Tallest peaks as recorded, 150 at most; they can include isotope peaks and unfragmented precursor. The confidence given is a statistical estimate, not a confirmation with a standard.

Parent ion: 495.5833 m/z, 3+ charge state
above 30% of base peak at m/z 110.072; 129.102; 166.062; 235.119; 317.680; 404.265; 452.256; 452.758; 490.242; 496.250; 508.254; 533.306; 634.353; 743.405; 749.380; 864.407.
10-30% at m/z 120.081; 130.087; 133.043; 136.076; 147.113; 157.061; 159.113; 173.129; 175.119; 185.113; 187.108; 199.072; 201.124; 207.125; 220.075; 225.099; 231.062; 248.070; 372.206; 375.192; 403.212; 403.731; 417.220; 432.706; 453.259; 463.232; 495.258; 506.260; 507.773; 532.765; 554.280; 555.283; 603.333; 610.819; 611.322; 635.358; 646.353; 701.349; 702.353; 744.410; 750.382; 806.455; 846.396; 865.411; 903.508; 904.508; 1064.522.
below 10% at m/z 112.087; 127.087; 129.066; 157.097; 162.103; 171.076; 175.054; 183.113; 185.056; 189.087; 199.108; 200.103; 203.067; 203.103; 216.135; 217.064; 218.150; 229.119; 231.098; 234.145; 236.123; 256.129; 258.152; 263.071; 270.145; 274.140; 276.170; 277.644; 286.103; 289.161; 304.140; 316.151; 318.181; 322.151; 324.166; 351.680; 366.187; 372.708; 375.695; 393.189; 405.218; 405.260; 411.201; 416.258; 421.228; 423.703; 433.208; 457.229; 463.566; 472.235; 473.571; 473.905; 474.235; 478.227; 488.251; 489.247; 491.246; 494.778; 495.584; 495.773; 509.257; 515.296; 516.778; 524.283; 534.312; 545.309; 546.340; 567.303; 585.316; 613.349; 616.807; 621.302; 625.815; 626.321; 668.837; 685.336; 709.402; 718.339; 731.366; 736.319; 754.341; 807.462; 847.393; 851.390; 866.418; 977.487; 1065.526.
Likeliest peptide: PHSVSLN(deam)DTETRK
Estimated probability: 99%
Calculated mass: 1483.7267 Da | Intensity explained: 50% | Taxon: Homo sapiens
Annotation: 147.113 -> y_1, 404.265 -> y_3, 533.306 -> y_4, 634.353 -> y_5, 317.680 -> y_5++, 749.380 -> y_6, 375.192 -> y_6++, 864.407 -> y_7, 432.706 -> y_7++, 977.487 -> y_8, 489.247 -> y_8++, 1064.522 -> y_9, 532.765 -> y_9++, 625.815 -> y_11++, 463.232 -> y_12+++, 235.119 -> b_2, 322.151 -> b_3, 508.254 -> b_5, 851.390 -> b_8, 129.102 -> y_1-H2O, 130.087 -> y_1-NH3, 515.296 -> y_4-H2O, 258.152 -> y_4-H2O++, 731.366 -> y_6-H2O, 366.187 -> y_6-H2O++, 846.396 -> y_7-H2O, 423.703 -> y_7-H2O++, 616.807 -> y_11-H2O++, 685.336 -> y_12-H2O++, 304.140 -> b_3-H2O, 403.212 -> b_4-H2O, 490.242 -> b_5-H2O, 207.125 -> a_2, 495.584 -> prec+++, 159.113 -> internal SV-CO, 173.129 -> internal SL-CO, 183.113 -> internal SL-H2O, 187.108 -> internal SV, 201.124 -> internal SL, 203.067 -> internal N(deam)D-CO, 203.103 -> internal TE-CO, 225.099 -> internal HS, 229.119 -> internal LN(deam), 231.062 -> internal N(deam)D, 231.098 -> internal TE, 256.129 -> internal SVS-H2O, 274.140 -> internal SVS, 316.151 -> internal SLN(deam), 324.166 -> internal HSV, 411.201 -> internal HSVS, 488.251 -> internal TETR, 110.072 -> imm. H, 112.087 -> imm. R-NH3, 236.123 -> b_2 isotope, 318.181 -> y_5++ isotope, 375.695 -> y_6++ isotope, 433.208 -> y_7++ isotope, 463.566 -> y_12+++ isotope, 491.246 -> b_5-H2O isotope, 509.257 -> b_5 isotope, 534.312 -> y_4 isotope, 626.321 -> y_11++ isotope, 635.358 -> y_5 isotope, 750.382 -> y_6 isotope, 847.393 -> y_7-H2O isotope, 865.411 -> y_7 isotope, 866.418 -> y_7 2nd isotope, 1065.526 -> y_9 isotope

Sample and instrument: The biological source of the sample is Homo sapiens. The proteins had been digested by trypsin. Frag. method: HCD.